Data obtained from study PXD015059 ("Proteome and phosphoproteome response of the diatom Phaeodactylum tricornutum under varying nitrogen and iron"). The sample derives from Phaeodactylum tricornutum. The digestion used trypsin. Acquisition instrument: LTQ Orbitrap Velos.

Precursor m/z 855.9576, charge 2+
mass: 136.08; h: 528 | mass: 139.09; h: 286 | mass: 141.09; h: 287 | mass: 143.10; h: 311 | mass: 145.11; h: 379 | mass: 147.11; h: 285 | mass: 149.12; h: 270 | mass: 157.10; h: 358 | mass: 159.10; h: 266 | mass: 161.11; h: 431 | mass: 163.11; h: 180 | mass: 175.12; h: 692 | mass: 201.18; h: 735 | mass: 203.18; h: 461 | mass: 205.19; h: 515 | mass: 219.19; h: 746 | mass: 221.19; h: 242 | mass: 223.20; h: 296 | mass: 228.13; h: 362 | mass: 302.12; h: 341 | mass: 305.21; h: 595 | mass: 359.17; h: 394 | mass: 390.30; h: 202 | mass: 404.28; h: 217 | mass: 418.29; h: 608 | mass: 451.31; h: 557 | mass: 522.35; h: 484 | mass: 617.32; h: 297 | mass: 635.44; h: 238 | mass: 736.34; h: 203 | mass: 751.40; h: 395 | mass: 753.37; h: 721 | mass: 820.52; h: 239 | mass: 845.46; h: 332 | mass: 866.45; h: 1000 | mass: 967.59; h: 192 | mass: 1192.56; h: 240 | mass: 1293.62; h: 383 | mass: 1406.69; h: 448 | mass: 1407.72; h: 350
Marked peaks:
m/z 175.12: y(1) +R
m/z 753.37: y(6)
m/z 866.45: y(7) +I
m/z 1192.56: y(11)
m/z 1293.62: y(12) +T
m/z 418.29: b(1) +[+304.2054]-L
m/z 845.46: b(6)
m/z 736.34: y(6)-NH3
m/z 359.17: internal PFN
m/z 136.08: Y immonium
Peptide call: [+304.2054]-LTGGPDIPFNYGR
Confidence in the match: fairly high
Modifications: an iTRAQ 8-plex tag on the N-terminus | Monoisotopic mass: 1709.9044 Da | Precursor mass error: -2.2 ppm | Backbone bonds with an ion: 5 of 12 | From protein: Plant heme peroxidase family profile domain-containing protein (PTTT1_LOCUS8944, A0A8J9S1J7) | Location: 106-118 | Observed mass: 1709.901 Da